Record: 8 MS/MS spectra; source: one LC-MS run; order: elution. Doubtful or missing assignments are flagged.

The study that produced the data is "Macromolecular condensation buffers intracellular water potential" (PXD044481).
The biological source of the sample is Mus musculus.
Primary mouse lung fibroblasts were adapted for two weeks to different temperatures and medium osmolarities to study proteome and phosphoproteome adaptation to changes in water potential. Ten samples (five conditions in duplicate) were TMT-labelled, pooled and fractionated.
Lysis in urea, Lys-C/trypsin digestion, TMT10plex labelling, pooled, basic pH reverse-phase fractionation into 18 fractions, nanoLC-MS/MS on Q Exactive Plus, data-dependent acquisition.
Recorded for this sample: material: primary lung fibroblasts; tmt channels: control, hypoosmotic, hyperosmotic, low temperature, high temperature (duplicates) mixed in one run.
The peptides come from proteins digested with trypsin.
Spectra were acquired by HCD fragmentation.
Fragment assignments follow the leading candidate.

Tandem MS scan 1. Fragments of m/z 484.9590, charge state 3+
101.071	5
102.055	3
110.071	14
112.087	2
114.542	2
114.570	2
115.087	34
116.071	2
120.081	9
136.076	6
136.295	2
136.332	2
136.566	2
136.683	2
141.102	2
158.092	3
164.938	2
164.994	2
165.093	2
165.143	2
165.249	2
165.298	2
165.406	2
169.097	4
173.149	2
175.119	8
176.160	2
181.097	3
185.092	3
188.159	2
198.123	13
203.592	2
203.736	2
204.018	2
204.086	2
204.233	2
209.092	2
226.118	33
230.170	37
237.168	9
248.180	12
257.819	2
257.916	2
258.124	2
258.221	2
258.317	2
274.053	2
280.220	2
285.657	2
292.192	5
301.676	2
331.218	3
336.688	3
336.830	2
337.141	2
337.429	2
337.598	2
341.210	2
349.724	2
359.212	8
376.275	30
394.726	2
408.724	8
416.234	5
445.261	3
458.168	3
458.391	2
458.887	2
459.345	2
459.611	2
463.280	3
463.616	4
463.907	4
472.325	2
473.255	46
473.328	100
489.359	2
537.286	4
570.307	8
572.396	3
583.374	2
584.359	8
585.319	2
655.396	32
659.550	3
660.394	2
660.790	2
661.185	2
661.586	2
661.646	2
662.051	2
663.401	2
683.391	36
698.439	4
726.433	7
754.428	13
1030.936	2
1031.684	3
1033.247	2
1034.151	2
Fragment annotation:
  473.328 y2
  473.255 b3
  230.170 intact tag
  683.391 b5
  226.118 int. PQ
  655.396 a5
  376.275 y1
  198.123 int. PQ-28
  754.428 b6
  237.168 y2^2
  570.307 b4
  584.359 y3-17
  359.212 b1
  726.433 precursor^2
  416.234 b2
  101.071 Q immonium
  698.439 y4
  169.097 int. AP
  331.218 a1
  102.055 E immonium
  445.261 a3
  341.210 y4-17^2
  583.374 y3-18
  141.102 int. AP-28
  349.724 y4^2
Potential peptides: {"(tmt)-EGGPLAPQPK(tmt) at M+1": "very strong, 99%"}
Molecular formula: C60[13C]8H112N14[15N]2O18
Protein: Inactive rhomboid protein 1 (Rhbdf1, Q6PIX5)
Residues: 329-338
Neutral mass: 1451.855 Da (M+1 peak)

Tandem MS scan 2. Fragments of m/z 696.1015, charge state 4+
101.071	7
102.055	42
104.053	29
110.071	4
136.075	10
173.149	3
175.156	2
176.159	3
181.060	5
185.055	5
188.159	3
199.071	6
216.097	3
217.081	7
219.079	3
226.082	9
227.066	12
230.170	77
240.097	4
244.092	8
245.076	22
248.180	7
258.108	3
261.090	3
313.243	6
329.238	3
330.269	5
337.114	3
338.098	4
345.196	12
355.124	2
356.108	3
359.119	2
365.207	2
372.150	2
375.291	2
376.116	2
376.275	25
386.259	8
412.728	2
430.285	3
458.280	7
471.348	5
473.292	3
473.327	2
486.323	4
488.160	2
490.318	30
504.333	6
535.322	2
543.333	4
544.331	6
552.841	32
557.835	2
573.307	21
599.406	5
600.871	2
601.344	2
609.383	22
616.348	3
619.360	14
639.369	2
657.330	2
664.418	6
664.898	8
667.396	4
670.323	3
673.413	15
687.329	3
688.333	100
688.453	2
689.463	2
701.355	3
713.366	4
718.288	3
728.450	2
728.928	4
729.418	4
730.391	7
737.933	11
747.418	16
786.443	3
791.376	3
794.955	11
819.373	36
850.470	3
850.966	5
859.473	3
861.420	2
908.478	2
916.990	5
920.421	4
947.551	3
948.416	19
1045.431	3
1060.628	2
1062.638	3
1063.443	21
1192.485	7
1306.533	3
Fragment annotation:
  688.333 b4
  230.170 intact tag
  102.055 E immonium
  819.373 b5
  552.841 y5^2
  490.318 y2
  104.053 M immonium
  376.275 y1
  609.383 y6^2
  245.076 int. ED
  573.307 b3
  1063.443 b7
  948.416 b6
  747.418 y4
  673.413 y7^2
  619.360 y3
  227.066 int. ED-18
  345.196 b1
  794.955 y9^2
  737.933 y8^2
  226.082 int. EN-18
  664.898 y7-17^2
  244.092 int. EN
  101.071 Q immonium
  1192.485 b8
  217.081 int. ED-28
  458.280 b2
  730.391 y4-17
  544.331 y5-17^2
  916.990 y11^2
  599.406 int. QLK(tmt)
  471.348 int. LK(tmt)
  850.966 y10-17^2
  486.323 int. K(tmt)Q
  728.928 y8-18^2
  920.421 a6
  240.097 int. EQ-18
  786.443 y9-17^2
  1045.431 b7-18
  473.292 y2-17
  261.090 int. ME
  791.376 a5
  258.108 int. EQ
  670.323 b4-18
  1306.533 b9
  216.097 int. EN-28
  850.470 y10-18^2
  430.285 a2
  859.473 y10^2
  365.207 y4-18^2
  600.871 y6-17^2
  601.344 y3-18
  908.478 y11-17^2
  359.119 int. DEN
  728.450 int. EQLK(tmt)
  376.116 int. DME
  372.150 int. NEQ
  488.160 int. EDEN
Potential peptides: {"(tmt)-DLDDMEDENEQLK(tmt)QENK(tmt) at M+1": "very strong, 99%"}
Molecular formula: C107[13C]12H193N26[15N]3O44S
Protein: PRKC apoptosis WT1 regulator protein (Pawr, Q925B0)
Residues: 306-322
Neutral mass: 2780.377 Da (M+1 peak)

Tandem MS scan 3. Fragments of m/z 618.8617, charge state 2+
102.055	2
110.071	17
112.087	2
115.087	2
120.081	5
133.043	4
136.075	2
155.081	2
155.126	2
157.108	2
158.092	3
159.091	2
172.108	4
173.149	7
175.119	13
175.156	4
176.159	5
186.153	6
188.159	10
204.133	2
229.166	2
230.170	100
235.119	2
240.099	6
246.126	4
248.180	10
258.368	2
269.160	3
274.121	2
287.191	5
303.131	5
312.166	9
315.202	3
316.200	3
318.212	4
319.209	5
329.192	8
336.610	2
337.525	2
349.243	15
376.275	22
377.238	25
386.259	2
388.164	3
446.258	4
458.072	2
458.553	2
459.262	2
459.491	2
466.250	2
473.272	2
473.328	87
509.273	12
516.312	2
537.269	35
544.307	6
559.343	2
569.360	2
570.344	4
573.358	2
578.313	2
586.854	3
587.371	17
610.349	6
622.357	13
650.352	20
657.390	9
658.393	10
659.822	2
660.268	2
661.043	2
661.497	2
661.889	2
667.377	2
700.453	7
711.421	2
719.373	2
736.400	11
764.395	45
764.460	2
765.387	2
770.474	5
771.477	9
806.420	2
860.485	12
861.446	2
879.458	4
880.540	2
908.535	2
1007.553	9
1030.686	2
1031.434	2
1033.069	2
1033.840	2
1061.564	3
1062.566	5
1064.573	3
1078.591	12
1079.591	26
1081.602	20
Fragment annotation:
  230.170 intact tag
  110.071 H immonium
  175.119 y1
  658.393 b4 iso1
  771.477 b5 iso1
  657.390 b4
  312.166 y3-17
  329.192 y3
  544.307 b3
  770.474 b5
  287.191 b1
  158.092 y1-17
  473.272 b2
  112.087 R-17 immonium
  159.091 W immonium
  466.250 y4
  516.312 a3
  157.108 y1-18
Potential peptides: {"(tmt)-GWALLHPGR at M+1": "moderate, 80%"}
Neutral mass: 1235.709 Da (M+1 peak)

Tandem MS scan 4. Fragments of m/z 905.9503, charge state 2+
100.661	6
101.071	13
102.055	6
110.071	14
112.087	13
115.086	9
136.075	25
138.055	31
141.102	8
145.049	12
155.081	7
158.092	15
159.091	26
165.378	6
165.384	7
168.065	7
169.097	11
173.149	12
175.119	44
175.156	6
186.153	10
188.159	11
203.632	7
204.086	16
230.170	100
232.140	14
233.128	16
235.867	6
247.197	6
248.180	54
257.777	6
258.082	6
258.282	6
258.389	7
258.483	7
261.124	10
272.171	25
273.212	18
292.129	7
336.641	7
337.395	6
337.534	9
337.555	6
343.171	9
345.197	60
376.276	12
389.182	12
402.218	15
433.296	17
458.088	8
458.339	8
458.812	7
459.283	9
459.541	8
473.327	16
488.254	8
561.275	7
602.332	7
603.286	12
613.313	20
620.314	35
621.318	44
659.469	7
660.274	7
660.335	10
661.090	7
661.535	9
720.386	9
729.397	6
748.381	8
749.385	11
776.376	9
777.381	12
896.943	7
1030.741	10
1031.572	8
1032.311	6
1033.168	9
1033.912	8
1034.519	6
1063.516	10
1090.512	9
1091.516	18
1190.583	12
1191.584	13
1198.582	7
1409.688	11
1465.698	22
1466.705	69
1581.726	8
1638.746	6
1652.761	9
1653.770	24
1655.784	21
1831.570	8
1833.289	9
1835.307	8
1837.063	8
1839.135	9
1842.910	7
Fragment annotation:
  230.170 intact tag
  345.197 b1
  621.318 y5 iso1
  175.119 y1
  620.314 y5
  159.091 W immonium
  136.075 Y immonium
  613.313 b4
  1091.516 b7 iso1
  402.218 b2
  158.092 y1-17
  232.140 y2
  112.087 R-17 immonium
  101.071 Q immonium
  603.286 y5-17
  777.381 b5 iso1
  389.182 int. PYQ
  749.385 a5 iso1
  343.171 y3-17
  776.376 b5
  1090.512 b7
  748.381 a5
Potential peptides: {"(tmt)-DGPNYQWVPYQGR at M+2": "strong, 90%", "(tmt)-DGPNYQ(deam)WVPYQGR at M+1": "very weak, 5%"}
Molecular formula: C80[13C]4H118N21[15N]O23
Protein: Semaphorin-3A (Sema3a, O08665)
Residues: 360-372
Neutral mass: 1809.886 Da (M+2 peak)

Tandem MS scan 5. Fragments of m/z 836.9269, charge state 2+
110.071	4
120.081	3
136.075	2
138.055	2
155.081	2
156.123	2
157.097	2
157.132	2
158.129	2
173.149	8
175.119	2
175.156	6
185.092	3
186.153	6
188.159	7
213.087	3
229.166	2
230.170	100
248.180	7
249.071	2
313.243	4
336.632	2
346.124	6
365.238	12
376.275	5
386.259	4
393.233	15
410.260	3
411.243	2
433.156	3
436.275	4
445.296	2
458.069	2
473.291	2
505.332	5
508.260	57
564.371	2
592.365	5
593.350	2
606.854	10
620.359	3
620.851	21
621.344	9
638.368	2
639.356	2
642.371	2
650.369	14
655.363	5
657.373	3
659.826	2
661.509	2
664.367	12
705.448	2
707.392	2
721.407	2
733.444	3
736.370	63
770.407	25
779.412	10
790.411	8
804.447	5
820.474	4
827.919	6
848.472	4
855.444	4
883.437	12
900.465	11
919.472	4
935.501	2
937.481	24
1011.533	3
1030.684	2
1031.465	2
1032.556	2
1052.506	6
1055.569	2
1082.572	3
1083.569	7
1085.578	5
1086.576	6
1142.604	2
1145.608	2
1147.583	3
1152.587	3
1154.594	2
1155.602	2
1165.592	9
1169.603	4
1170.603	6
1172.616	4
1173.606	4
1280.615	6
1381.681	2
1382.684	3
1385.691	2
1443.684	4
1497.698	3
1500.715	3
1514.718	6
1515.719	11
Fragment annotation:
  230.170 intact tag
  736.370 b4
  508.260 b2
  770.407 b9^2
  937.481 y6
  620.851 b6^2
  393.233 b1
  365.238 a1
  664.367 b7^2
  883.437 b5
  621.344 b3
  1165.592 y8
  790.411 y5
  346.124 y3
  827.919 precursor-18^2
  1280.615 y9
  1052.506 y7
  592.365 int. FK(tmt)S
  505.332 int. FK(tmt)
  655.363 b7-18^2
  855.444 a5
  919.472 y6-18
  433.156 y4
  213.087 int. PD
  120.081 F immonium
  733.444 int. LDFK(tmt)
  185.092 int. SP
  1147.583 y8-18
  620.359 int. DFK(tmt)
  657.373 int. K(tmt)SPD
  136.075 Y immonium
  593.350 a3
  157.097 int. SP-28
  249.071 y2
  707.392 int. DFK(tmt)S
  445.296 int. K(tmt)S
Potential peptides: {"(tmt)-YDLDFK(tmt)SPDD": "very strong, 99%"}
Molecular formula: C70[13C]8H115N13[15N]2O25
Error: -0.3 ppm
Neutral mass: 1671.839 Da

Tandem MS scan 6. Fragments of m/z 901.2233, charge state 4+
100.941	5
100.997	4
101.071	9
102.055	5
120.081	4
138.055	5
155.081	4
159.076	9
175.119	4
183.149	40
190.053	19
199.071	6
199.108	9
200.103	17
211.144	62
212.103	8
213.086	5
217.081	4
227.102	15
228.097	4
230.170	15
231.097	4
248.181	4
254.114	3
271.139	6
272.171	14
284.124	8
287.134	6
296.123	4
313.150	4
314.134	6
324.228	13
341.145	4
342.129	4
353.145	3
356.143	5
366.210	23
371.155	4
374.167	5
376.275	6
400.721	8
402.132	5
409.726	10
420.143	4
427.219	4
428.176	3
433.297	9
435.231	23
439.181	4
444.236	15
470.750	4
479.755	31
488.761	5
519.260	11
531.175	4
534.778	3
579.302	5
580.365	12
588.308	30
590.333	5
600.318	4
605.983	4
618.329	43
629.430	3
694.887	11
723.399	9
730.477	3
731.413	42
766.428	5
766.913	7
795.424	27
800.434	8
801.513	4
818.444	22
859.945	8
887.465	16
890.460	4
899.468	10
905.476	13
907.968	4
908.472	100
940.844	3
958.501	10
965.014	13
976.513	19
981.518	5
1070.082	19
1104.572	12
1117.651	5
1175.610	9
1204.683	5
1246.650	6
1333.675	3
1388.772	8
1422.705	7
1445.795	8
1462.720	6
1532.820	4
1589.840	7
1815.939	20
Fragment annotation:
  908.472 y16^2
  211.144 int. PL
  618.329 b4
  731.413 b5
  183.149 int. PL-28
  795.424 y14^2
  818.444 b6
  1815.939 y16
  1070.082 y19^2
  976.513 b8
  200.103 int. AQ
  887.465 b7-18
  227.102 int. EP
  230.170 intact tag
  272.171 y2
  324.228 int. PLL
  965.014 y17^2
  905.476 b7
  1104.572 b9
  694.887 y11^2
  519.260 b3
  899.468 y25^3
  958.501 b8-18
  723.399 y12^2
  159.076 int. SA
  101.071 Q immonium
  199.108 int. EP-28
  1175.610 b10
  1388.772 y11
  1445.795 y12
  800.434 b6-18
  859.945 y15^2
  284.124 int. PEG
  1589.840 y14
  766.913 y13^2
  287.134 int. SAQ
  1246.650 b11
  271.139 int. AQA
  314.134 int. SEP
  199.071 int. SE-18
  1462.720 b13
  1117.651 y8
  590.333 a4
  374.167 int. SSAQ
  1204.683 y9
  102.055 E immonium
  217.081 int. SE
  801.513 y5
  175.119 y1
  605.983 y16^3
  371.155 int. PEGS
  296.123 int. SEP-18
  1532.820 y13
  155.081 int. GP
  600.318 b4-18
  427.219 int. SEPL
  629.430 y3
  1333.675 b12
  730.477 y4
  428.176 int. PEGSG
Potential peptides: {"(tmt)-DSSVLSSAQAASEPLLPEGSGPSSSQTATK(tmt)PR at M+1": "very strong, 99%"}
Molecular formula: C146[13C]8H256N40[15N]2O56
Protein: Zinc finger CCCH domain-containing protein 11A (Zc3h11a, Q6NZF1)
Residues: 706-737
Neutral mass: 3600.864 Da (M+1 peak)

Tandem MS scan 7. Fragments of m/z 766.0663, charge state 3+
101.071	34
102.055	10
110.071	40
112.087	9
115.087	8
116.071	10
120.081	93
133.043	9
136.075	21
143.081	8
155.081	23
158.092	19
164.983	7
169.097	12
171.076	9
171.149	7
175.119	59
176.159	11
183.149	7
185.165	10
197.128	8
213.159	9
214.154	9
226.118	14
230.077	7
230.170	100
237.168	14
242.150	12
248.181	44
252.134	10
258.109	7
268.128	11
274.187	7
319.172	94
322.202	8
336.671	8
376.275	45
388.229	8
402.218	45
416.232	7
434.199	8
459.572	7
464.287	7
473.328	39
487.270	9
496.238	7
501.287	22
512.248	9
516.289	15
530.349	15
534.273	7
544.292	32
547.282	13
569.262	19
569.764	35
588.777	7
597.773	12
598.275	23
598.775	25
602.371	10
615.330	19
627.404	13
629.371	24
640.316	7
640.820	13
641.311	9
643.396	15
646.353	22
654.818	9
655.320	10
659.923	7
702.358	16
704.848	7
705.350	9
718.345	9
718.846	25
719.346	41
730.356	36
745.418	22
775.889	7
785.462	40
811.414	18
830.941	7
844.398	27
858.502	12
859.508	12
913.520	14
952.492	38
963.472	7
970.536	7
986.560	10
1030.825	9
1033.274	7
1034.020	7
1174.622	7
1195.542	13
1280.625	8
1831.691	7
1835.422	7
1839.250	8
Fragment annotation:
  230.170 intact tag
  319.172 y3
  175.119 y1
  719.346 b10^2 iso2
  569.764 b7^2 iso1
  101.071 Q immonium
  598.775 b8^2 iso2
  718.846 b10^2 iso1
  598.275 b8^2 iso1
  646.353 y6
  745.418 y7
  136.075 Y immonium
  158.092 y1-17
  569.262 b7^2
  547.282 y5
  859.508 y8 iso1
  858.502 y8
  597.773 b8^2
  102.055 E immonium
  986.560 y9
  718.345 b10^2
  112.087 R-17 immonium
  133.043 C(cam) immonium
  434.199 y4
Potential peptides: {"(tmt)-RYPC(cam)SEDGIQIVVIDGSR at M+3": "very strong, 99%"}
Molecular formula: C95[13C]4H162N27[15N]O32S
Protein: Cell migration-inducing and hyaluronan-binding protein (Cemip, Q8BI06)
Residues: 1238-1255
Neutral mass: 2295.177 Da (M+3 peak)

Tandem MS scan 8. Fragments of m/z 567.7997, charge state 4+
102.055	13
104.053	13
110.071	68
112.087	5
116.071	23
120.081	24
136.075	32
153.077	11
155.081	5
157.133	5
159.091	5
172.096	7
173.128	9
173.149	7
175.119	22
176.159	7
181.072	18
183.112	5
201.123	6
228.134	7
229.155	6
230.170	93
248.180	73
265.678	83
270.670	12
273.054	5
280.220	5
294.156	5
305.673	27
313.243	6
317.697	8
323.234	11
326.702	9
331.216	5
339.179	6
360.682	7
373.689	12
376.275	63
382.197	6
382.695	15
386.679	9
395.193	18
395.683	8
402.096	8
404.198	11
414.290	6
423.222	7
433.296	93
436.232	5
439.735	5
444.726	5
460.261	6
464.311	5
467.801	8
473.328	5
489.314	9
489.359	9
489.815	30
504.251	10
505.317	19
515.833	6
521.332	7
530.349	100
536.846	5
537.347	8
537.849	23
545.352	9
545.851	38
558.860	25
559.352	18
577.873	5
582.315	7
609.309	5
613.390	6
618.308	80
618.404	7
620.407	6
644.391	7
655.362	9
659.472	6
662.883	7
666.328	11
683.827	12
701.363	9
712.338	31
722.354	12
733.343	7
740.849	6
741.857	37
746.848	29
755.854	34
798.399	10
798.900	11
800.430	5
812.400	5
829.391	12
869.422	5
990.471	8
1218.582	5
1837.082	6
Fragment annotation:
  530.349 y3
  433.296 y2
  230.170 intact tag
  265.678 y3^2
  618.308 b8^2
  376.275 y1
  755.854 b11^2
  712.338 b10^2
  746.848 b11-18^2
  120.081 F immonium
  102.055 E immonium
  104.053 M immonium
  722.354 b4
  683.827 b9^2
  504.251 b6^2
  990.471 b6-17
  644.391 y4
  460.261 b2
  869.422 b13^2
  812.400 b12^2
  112.087 R-17 immonium
  439.735 b5^2
  1218.582 b8-17
  331.216 b1
Potential peptides: {"(tmt)-TEFDREIDMGSLNPGK(tmt) at M+1": "very strong, 99%"}
Molecular formula: C92[13C]8H161N23[15N]2O32S
Protein: Hexokinase-2 (Hk2, O08528)
Residues: 275-290
Neutral mass: 2267.170 Da (M+1 peak)